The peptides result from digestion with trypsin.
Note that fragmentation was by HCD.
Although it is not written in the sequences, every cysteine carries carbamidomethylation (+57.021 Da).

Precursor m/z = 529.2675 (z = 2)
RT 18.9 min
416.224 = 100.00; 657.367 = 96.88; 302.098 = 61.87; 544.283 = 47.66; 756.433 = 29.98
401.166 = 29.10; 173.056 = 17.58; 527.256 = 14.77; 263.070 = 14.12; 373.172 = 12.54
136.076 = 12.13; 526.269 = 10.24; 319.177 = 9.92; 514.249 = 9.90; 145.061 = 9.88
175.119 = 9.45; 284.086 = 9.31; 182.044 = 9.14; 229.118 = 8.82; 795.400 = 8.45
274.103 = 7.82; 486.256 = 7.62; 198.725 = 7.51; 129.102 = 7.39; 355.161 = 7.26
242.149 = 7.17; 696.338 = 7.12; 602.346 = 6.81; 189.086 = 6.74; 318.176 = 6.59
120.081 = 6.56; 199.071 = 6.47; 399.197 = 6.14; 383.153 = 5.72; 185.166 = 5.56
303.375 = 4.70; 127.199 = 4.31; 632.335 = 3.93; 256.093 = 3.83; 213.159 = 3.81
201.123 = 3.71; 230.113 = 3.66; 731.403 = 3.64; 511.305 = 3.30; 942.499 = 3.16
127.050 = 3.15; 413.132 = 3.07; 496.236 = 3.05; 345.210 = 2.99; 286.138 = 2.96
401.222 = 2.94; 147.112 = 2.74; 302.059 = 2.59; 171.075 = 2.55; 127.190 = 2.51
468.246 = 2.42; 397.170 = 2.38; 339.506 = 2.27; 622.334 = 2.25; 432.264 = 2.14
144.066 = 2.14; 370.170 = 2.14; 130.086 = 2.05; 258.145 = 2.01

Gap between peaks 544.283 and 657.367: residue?
For a gap of 113.084, the match is leucine or isoleucine (L/I), with residue mass 113.084.

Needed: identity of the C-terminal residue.
That is arginine (R).

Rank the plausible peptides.
  N[Deamidated]GEVLQPSGR: confident

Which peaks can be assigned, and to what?
145.061 -> a2; 173.056 -> b2; 175.119 -> y1; 185.166 -> int VL-28; 201.123 -> int EV-28; 213.159 -> int VL; 229.118 -> int EV; 242.149 -> int LQ; 274.103 -> a3; 284.086 -> b3-18; 286.138 -> int GEV; 302.098 -> b3; 370.170 -> int QPSG; 373.172 -> a4; 383.153 -> b4-18; 399.197 -> y4-17; 401.166 -> b4; 416.224 -> y4; 486.256 -> a5; 496.236 -> b5-18; 514.249 -> b5; 526.269 -> y5-18; 527.256 -> y5-17; 544.283 -> y5; 657.367 -> y6; 756.433 -> y7; 942.499 -> y9

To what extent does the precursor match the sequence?
That is an error of +0.4 ppm, since the calculated m/z is 529.2673.